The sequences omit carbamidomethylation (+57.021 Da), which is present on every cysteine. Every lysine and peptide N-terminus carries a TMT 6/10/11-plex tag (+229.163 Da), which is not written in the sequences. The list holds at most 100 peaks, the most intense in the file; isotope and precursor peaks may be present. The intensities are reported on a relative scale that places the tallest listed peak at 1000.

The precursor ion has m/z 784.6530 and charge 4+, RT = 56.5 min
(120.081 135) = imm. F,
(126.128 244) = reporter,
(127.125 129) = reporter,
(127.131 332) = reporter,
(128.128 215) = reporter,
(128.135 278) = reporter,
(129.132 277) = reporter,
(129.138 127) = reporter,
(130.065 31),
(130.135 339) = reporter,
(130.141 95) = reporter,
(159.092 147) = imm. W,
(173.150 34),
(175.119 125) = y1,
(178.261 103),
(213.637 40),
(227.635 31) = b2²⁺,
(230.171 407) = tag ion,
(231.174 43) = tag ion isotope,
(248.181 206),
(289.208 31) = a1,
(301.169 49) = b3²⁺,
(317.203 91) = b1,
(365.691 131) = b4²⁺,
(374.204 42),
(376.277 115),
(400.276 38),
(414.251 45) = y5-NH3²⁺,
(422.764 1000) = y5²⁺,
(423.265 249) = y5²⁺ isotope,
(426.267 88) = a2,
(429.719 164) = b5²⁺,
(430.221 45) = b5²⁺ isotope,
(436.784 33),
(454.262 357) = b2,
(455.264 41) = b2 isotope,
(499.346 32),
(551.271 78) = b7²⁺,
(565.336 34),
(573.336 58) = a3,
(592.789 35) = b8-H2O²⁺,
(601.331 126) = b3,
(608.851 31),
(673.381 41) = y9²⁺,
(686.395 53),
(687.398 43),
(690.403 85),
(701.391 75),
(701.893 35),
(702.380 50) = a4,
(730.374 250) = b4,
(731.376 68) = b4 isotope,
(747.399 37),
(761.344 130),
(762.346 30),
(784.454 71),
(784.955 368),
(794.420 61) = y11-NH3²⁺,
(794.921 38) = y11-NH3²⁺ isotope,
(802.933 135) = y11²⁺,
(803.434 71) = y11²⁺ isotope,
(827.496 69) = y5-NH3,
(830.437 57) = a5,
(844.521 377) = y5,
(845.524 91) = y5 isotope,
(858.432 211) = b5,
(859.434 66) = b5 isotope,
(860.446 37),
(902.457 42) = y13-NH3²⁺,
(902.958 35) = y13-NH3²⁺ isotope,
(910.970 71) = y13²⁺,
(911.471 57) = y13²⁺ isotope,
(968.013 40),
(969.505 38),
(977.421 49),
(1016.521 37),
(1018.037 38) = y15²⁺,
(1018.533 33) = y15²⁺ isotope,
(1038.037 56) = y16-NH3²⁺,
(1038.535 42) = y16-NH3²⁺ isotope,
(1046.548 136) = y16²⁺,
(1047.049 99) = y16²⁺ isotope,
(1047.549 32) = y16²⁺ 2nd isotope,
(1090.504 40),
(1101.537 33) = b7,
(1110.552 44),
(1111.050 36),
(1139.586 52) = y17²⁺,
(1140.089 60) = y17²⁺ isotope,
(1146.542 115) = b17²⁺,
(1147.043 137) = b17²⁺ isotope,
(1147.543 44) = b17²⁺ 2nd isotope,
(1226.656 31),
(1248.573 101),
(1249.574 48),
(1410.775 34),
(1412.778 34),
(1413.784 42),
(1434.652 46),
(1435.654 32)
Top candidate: SHFEQWGTLTDCVVMRDPNTKR
Confidence: high
Calculated mass: 3134.5796 Da
Precursor error: +1.1 ppm
Intensity explained: 78%
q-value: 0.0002
Precursor neutral mass: 3134.583 Da
Stretches of unproven order: T8-L9, T10-D11, C12-V13, V14-D17, P18-K21

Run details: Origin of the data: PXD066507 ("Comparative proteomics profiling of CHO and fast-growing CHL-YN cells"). The sample derives from Cricetulus griseus. Sample conditions: tmt channels: CHO-K1-IgG cells, CHL-YN-IgG cells, lung tissue (triplicates); fraction: 12. Proteolysis: trypsin. How were the spectra acquired? On Orbitrap Fusion Lumos, using HCD.